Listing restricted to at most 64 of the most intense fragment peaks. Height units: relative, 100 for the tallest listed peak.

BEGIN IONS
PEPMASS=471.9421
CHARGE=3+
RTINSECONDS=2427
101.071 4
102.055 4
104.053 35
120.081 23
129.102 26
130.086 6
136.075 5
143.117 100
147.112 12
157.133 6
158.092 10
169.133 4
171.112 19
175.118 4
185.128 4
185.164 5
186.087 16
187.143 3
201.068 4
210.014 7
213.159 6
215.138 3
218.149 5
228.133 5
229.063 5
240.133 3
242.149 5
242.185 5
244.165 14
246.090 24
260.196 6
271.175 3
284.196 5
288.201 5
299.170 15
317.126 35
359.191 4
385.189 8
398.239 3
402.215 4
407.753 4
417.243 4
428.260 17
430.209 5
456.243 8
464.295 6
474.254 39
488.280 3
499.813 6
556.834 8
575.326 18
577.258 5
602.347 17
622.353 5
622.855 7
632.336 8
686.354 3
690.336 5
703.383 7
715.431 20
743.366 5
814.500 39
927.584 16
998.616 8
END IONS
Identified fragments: 147.112: y1 +K | 474.254: y4 +PTE | 602.347: y5 +K | 715.431: y6 +I | 814.500: y7 +V | 407.753: y7++ | 927.584: y8 +I | 464.295: y8++ | 998.616: y9 +A | 499.813: y9++ | 556.834: y10++ +N | 622.353: y11++ +M | 171.112: b2 +GL | 129.102: y1-H2O | 130.086: y1-NH3 | 359.191: y3-H2O | 456.243: y4-H2O | 143.117: a2 | 157.133: AI-CO internal | 158.092: NA-CO internal | 185.128: AI internal | 185.164: IV-CO internal | 186.087: NA internal | 213.159: IV internal | 242.185: IK internal | 246.090: MN internal | 284.196: AIV internal | 299.170: NAI internal | 317.126: MNA internal | 398.239: NAIV internal | 430.209: LMNA internal | 102.055: Imm-E | 104.053: Imm-M | 622.855: y11++ isotope
Rank 1: GLMNAIVIKPTEK - 99%
Elemental formula: C63H112N16O18S
Calculated monoisotopic mass: 1412.8061 Da
Matched intensity: 73%
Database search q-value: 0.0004
Observed mass: 1412.804 Da
Order not fixed by the main ion series: G1-L2, P10-E12

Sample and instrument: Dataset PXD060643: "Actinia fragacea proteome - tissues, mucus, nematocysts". Organism of origin: Actinia fragacea. The sample: extract: SDT buffer protein extract, trypsin digest. enzyme=trypsin. Instrument: Q Exactive HF (fragmentation by HCD).